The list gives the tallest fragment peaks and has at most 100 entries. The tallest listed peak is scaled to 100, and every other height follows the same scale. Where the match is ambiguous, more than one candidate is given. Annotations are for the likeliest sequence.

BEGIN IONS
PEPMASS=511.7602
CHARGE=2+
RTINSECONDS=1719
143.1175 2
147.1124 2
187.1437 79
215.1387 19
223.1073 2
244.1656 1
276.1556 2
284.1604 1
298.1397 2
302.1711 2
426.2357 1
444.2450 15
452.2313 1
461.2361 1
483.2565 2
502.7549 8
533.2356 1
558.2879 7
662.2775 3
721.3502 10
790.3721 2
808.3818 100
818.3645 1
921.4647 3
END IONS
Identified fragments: 147.1124: y1 | 276.1556: y2 | 444.2450: y4 | 558.2879: y5 | 721.3502: y6 | 808.3818: y7 | 921.4647: y8 | 461.2361: y8(2+) | 215.1387: b2 | 302.1711: b3 | 426.2357: y4-H2O | 790.3721: y7-H2O | 452.2313: y8-H2O(2+) | 284.1604: b3-H2O | 187.1437: a2 | 502.7549: p-H2O(2+) | 298.1397: internal-PAE
Ranked matches: {"TLSYNPAEK": 0.99}
Theoretical neutral mass: 1021.5080 Da
Precursor mass error: -2.1 ppm
Cleavages seen: 7 of 8
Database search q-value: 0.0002
Neutral mass: 1021.506 Da

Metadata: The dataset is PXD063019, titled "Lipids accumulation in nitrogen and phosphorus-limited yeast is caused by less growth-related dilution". The study covers Yarrowia lipolytica and Rhodotorula toruloides. The sample: strain: IFO0880; material: cells; method: label-free data-dependent acquisition, Orbitrap Fusion Lumos. The proteins were cleaved with trypsin. The data were collected using HCD fragmentation.